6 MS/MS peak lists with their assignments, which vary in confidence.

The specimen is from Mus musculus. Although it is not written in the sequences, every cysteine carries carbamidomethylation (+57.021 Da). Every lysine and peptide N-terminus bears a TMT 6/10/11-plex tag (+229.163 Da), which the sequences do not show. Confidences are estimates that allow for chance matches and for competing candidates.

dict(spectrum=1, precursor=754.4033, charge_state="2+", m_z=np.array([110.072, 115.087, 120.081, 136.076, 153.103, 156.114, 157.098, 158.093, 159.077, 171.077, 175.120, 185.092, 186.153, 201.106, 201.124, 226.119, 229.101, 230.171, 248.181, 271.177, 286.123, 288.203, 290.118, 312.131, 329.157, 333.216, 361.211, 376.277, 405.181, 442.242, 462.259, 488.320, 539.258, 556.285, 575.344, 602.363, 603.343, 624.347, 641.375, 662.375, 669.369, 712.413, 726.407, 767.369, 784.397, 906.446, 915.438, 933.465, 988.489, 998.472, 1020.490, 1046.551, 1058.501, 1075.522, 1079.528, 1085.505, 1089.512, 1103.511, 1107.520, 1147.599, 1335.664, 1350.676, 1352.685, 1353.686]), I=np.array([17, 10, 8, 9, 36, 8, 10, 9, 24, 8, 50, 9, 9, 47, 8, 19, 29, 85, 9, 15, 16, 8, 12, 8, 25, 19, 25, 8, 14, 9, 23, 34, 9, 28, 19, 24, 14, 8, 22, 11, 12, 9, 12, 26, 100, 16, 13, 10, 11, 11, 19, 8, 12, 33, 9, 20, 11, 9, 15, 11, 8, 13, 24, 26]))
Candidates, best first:
- MTLSQ[Deamidated]N[Deamidated]NSILR, 0.55
- MTLSQN[Deamidated]N[Deamidated]SILR, 0.35
- MTLSQ[Deamidated]NN[Deamidated]SILR, 0.10
What each peak is (first sequence): 158.09 y1-NH3+, 175.12 y1+, 230.17 cleaved tag, 271.18 y2-NH3+, 288.20 y2+, 333.22 a1+, 361.21 b1+, 462.26 b2+, 488.32 y4+, 575.34 b3+, 602.36 y5+, 662.38 b4+, 906.45 b6+, 933.47 y8+, 1020.49 b7+, 1046.55 y9+, 1079.53 a8+, 1089.51 b8-H2O+, 1107.52 b8+, 1147.60 y10+

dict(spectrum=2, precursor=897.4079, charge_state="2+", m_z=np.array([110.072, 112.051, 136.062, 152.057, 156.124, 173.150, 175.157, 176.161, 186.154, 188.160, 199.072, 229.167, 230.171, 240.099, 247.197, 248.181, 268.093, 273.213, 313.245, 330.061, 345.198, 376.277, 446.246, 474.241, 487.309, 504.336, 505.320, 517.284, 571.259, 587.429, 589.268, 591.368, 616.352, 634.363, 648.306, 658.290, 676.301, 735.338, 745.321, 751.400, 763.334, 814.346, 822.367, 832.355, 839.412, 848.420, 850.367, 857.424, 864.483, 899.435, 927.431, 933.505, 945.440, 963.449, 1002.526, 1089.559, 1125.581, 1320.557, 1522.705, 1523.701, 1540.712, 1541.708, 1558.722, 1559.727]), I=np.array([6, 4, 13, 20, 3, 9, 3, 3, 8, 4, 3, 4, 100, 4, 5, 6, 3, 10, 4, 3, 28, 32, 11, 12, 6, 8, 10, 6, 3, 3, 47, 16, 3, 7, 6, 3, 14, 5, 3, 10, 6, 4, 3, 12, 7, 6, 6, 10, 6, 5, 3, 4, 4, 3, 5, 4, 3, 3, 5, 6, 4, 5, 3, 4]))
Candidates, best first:
- DEDSSS[Phospho]LCSQK, 0.98
What each peak is: 230.17 cleaved tag, 345.20 b1+, 376.28 y1+, 446.25 a2+, 474.24 b2+, 487.31 y2-NH3+, 504.34 y2+, 571.26 b3-H2O+, 589.27 b3+, 591.37 y3+, 648.31 a4+, 658.29 b4-H2O+, 676.30 b4+, 735.34 a5+, 745.32 b5-H2O+, 751.40 y4+, 763.33 b5+, 832.36 b6-H3PO4+, 848.42 prec-H3PO4++, 864.48 y5+, 933.51 y6-H3PO4+, 945.44 b7-H3PO4+

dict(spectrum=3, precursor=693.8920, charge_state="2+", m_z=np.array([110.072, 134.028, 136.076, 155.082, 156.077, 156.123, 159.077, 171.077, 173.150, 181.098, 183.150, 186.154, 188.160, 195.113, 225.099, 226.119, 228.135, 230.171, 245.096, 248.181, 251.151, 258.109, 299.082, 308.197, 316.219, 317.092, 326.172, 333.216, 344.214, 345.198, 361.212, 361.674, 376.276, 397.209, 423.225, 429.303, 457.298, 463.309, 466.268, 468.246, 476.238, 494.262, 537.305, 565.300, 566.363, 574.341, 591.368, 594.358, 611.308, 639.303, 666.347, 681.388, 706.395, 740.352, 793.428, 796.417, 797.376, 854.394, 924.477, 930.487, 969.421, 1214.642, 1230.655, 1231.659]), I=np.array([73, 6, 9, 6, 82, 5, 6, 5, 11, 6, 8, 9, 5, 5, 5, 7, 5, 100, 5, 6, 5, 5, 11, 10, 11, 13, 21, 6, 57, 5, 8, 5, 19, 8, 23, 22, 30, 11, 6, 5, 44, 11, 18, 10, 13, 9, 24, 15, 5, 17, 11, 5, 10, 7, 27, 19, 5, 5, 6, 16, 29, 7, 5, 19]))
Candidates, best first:
- NLHSN[Deamidated]QSK, 0.99
What each peak is: 110.07 Imm-H, 230.17 cleaved tag, 316.22 a1+, 344.21 b1+, 376.28 y1+, 429.30 a2+, 457.30 b2+, 463.31 y2+, 566.36 a3+, 574.34 y3-NH3+, 591.37 y3+, 594.36 b3+, 681.39 b4+, 706.40 y4+, 793.43 y5+, 796.42 b5+, 924.48 b6+, 930.49 y6+

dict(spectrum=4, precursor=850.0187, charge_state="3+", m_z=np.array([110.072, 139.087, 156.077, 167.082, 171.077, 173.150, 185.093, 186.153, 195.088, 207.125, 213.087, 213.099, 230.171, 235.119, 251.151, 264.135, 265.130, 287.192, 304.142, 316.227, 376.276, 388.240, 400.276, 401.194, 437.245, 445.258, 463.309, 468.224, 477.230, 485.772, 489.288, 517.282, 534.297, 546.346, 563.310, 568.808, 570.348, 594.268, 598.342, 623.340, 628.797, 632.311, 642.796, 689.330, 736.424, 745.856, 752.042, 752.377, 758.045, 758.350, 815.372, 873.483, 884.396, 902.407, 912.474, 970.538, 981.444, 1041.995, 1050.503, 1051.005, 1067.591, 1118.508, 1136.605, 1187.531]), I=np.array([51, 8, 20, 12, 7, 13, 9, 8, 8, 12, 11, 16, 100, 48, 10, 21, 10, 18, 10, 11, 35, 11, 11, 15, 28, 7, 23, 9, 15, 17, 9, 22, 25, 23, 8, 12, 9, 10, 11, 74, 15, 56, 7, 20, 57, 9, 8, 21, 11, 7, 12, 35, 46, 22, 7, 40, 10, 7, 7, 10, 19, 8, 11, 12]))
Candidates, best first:
- GTEDGS[Phospho]GS[Phospho]PHS[Phospho]PPHLCSK, 0.99
What each peak is: 110.07 Imm-H, 207.13 int. PH-CO, 230.17 cleaved tag, 235.12 int. PH, 251.15 int. HL, 287.19 b1+, 376.28 y1+, 388.24 b2+, 437.25 y5++, 445.26 int. PPHL, 463.31 y2+, 485.77 y6++, 489.29 a3+, 517.28 b3+, 534.30 y7++, 568.81 y8-H3PO4++, 623.34 y3+, 632.31 b4+, 689.33 b5+, 736.42 y4+, 758.35 b6-H3PO4+, 815.37 b7-H3PO4+, 873.48 y5+, 970.54 y6+, 1067.59 y7+, 1136.61 y8-H3PO4+

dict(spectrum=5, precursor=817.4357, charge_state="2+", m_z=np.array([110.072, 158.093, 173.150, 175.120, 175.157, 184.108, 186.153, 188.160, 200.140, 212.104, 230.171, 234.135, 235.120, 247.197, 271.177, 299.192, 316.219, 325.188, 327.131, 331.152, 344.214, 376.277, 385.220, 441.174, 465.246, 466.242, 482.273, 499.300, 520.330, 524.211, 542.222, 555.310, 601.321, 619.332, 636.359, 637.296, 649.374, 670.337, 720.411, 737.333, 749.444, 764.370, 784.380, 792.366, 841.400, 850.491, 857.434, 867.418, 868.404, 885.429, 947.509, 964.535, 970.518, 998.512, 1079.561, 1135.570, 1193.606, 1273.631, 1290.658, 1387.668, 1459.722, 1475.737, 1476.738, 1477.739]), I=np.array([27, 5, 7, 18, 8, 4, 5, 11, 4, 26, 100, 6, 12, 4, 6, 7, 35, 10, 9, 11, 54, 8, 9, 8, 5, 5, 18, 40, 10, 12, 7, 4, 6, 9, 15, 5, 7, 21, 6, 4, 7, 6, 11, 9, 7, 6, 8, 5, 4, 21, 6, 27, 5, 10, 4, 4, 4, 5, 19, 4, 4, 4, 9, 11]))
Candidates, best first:
- NPNN[Deamidated]NTIHPNLR, 0.99
What each peak is: 110.07 Imm-H, 158.09 y1-NH3+, 175.12 y1+, 184.11 int. PN-CO, 212.10 int. PN, 230.17 cleaved tag, 235.12 int. HP, 271.18 y2-NH3+, 316.22 a1+, 325.19 int. PNL, 327.13 int. PNN[Deamidated], 344.21 b1+, 385.22 y3-NH3+, 441.17 int. PNN[Deamidated]N, 466.24 int. NTIH, 482.27 y4-NH3+, 499.30 y4+, 542.22 int. PNN[Deamidated]NT, 555.31 b3+, 619.33 y5-NH3+, 636.36 y5+, 670.34 b4+, 749.44 y6+, 784.38 b5+, 850.49 y7+, 857.43 a6+, 867.42 b6-H2O+, 868.40 b6-NH3+, 885.43 b6+, 947.51 y8-NH3+, 964.54 y8+, 970.52 a7+, 998.51 b7+, 1079.56 y9+, 1135.57 b8+, 1193.61 y10+, 1273.63 y11-NH3+, 1290.66 y11+

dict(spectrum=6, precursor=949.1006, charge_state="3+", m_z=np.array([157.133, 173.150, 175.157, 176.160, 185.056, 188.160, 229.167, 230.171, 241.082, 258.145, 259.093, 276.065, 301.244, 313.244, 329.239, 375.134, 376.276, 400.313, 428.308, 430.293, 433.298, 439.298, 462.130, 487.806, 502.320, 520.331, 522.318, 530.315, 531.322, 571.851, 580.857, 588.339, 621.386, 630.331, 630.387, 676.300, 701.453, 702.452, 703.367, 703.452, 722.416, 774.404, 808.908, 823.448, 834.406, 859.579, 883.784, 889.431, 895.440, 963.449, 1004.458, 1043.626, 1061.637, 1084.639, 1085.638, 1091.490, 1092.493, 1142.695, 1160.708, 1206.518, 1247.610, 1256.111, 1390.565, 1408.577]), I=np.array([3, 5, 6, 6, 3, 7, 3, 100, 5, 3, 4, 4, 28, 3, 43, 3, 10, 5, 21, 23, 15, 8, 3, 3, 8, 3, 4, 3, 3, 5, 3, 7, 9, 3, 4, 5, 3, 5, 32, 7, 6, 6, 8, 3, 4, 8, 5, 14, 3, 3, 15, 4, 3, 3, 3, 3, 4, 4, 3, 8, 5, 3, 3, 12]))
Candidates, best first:
- VVCDADDSDS[Phospho]DVVSDKS[Phospho]GK, 0.90
- VVCDADDSDS[Phospho]DVVS[Phospho]DKSGK, 0.05
What each peak is (first sequence): 230.17 cleaved tag, 276.07 int. CD, 301.24 a1+, 329.24 b1+, 375.13 int. VCD, 376.28 y1+, 400.31 a2+, 428.31 b2+, 430.29 y4-H3PO4++, 433.30 y2+, 462.13 int. CDAD, 487.81 y5-H3PO4++, 502.32 y3-H3PO4+, 531.32 y6-H3PO4++, 580.86 y7-H3PO4++, 588.34 b3+, 630.39 y8-H3PO4++, 703.37 b4+, 774.40 b5+, 859.58 y4-H3PO4+, 889.43 b6+, 1004.46 b7+, 1061.64 y6-H3PO4+, 1091.49 b8+, 1092.49 b8+ iso1, 1160.71 y7-H3PO4+, 1206.52 b9+, 1390.57 b11-H3PO4+